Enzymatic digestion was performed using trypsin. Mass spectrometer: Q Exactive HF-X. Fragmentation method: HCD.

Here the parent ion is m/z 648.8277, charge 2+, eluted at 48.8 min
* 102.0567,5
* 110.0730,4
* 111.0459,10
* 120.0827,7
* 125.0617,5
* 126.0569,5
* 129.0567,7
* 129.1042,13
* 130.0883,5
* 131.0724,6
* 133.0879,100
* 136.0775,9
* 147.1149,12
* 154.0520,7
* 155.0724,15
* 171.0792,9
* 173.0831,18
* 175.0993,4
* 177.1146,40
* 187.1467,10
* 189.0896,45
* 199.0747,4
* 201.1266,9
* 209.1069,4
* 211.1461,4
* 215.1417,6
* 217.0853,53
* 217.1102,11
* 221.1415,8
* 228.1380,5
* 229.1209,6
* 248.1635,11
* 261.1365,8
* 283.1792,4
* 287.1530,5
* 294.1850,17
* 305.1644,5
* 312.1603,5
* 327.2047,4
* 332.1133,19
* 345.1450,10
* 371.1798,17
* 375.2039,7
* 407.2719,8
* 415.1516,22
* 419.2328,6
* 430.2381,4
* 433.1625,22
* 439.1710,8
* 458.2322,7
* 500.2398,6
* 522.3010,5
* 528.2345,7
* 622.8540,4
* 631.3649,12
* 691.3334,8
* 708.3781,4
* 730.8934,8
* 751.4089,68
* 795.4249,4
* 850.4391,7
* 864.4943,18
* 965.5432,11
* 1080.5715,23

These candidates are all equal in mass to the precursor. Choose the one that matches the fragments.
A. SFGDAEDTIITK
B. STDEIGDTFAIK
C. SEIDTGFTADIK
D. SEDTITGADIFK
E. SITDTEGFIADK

D fits best. Matched ions (b and y): 2 for A, 5 for B, 4 for C, 11 for D and 2 for E.

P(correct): 0.99
Peaks accounted for:
imm. E 102.0567
imm. F 120.0827
y1-H2O 129.1042
y1-NH3 130.0883
y1 147.1149
int. TI-CO 187.1467
a2 189.0896
b2-H2O 199.0747
int. DI-CO 201.1266
int. TI 215.1417
b2 217.0853
int. DI 229.1209
y2 294.1850
b3 332.1133
int. TGAD 345.1450
y3 407.2719
b4-H2O 415.1516
b4 433.1625
y4 522.3010
b5-H2O 528.2345
y7 751.4089
y8 864.4943
y9 965.5432
y10 1080.5715